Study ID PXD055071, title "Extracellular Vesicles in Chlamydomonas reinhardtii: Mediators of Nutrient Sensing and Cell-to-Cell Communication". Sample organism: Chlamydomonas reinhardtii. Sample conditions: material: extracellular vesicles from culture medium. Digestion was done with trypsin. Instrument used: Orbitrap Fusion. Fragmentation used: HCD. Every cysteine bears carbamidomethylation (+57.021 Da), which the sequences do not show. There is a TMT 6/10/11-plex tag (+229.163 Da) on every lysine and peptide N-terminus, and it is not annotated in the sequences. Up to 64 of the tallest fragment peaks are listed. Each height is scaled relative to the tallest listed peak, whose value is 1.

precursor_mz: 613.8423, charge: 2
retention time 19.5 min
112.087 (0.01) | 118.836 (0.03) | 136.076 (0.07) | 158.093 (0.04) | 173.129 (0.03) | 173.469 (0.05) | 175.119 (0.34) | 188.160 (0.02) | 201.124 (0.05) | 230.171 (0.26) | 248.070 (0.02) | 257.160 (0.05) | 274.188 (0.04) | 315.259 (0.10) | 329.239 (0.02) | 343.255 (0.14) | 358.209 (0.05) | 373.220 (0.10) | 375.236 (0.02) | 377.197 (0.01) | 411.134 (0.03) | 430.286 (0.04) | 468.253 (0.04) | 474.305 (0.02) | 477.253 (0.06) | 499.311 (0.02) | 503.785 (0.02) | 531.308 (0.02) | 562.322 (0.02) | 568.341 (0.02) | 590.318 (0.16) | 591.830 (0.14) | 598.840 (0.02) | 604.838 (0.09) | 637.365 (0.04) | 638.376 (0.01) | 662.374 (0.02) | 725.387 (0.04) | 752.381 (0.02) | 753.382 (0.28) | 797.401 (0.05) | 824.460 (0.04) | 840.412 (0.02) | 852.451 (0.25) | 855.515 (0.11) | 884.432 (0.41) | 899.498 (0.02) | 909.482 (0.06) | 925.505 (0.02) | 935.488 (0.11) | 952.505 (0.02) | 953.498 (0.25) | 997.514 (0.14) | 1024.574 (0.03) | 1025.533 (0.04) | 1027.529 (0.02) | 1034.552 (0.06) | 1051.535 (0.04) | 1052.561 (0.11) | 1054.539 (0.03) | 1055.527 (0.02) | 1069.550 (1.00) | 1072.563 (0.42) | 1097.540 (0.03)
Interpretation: ISCYVTVR (prob. 99%)
Formula: C51[13C]4H92N13[15N]O15S; Error: +0.7 ppm; Precursor neutral mass: 1225.670 Da; Order not shown by the fragments: none
Fragment annotation:
y7: 884.43
y1: 175.12
b4: 753.38
cleaved tag: 230.17
b5: 852.45
b6: 953.50
b3: 590.32
b1: 343.26
b6-H2O: 935.49
b7: 1052.56
a1: 315.26
precursor-H2O++: 604.84
Y immonium: 136.08
b7-H2O: 1034.55
int(VT): 201.12
y2-NH3: 257.16
y6: 797.40
y3-NH3: 358.21
a5: 824.46
a4: 725.39
b2: 430.29
y1-NH3: 158.09
y2: 274.19
y5: 637.37
int(VT-CO): 173.13
a7: 1024.57
int(SCY): 411.13
a3: 562.32
a6: 925.51
y3: 375.24
y4: 474.31
int(SC): 248.07
R-NH3 immonium: 112.09